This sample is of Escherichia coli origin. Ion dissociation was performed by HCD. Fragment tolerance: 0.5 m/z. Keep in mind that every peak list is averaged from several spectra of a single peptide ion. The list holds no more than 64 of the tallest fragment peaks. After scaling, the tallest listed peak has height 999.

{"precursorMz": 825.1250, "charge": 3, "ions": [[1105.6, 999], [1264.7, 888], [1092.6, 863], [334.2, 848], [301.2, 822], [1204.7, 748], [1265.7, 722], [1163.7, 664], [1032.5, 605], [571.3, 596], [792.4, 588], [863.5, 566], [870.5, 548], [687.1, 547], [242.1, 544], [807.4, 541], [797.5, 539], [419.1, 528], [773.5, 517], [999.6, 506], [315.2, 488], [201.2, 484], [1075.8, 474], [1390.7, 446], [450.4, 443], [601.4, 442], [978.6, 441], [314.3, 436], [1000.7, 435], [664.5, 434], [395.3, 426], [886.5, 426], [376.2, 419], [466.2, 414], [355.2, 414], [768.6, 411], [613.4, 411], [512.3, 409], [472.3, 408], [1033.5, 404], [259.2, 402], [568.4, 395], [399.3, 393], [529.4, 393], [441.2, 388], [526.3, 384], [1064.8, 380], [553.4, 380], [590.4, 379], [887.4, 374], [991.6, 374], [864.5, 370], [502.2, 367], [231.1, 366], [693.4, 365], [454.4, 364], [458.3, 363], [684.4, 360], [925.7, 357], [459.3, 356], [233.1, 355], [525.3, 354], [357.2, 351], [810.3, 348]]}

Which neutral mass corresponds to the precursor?
The value is 2472.353 Da, the product of (m/z − 1.00728) and 3.

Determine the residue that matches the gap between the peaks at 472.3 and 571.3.
Gap: 99.0 | Match: valine (V) | Residue mass: 99.1

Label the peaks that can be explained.
y4 at 450.4 | y6 +DV at 664.5 | y7 +Q at 792.4 | y8 +A at 863.5 | y9 +D at 978.6 | y10 +N at 1092.6 | y11 +A at 1163.7 | y12 +T at 1264.7 | b5 at 472.3 | b6 +V at 571.3 | b7 +L at 684.4 | b8 +L at 797.5 | y8 isotope at 864.5 | y12 isotope at 1265.7

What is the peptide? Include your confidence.
ALADTVLLQANVTANDAQDVAL[+6.0201]LK 0.99

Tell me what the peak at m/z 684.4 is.
The ion b7 gives the peak at m/z 684.4; it corresponds to the first 7 residues (ALADTVL), charge 1+.

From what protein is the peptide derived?
Thiol:disulfide interchange protein DsbD (dsbD, P36655), residues 499 to 522.

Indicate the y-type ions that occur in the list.
y4, y6, y7, y8, y9, y10, y11 and y12.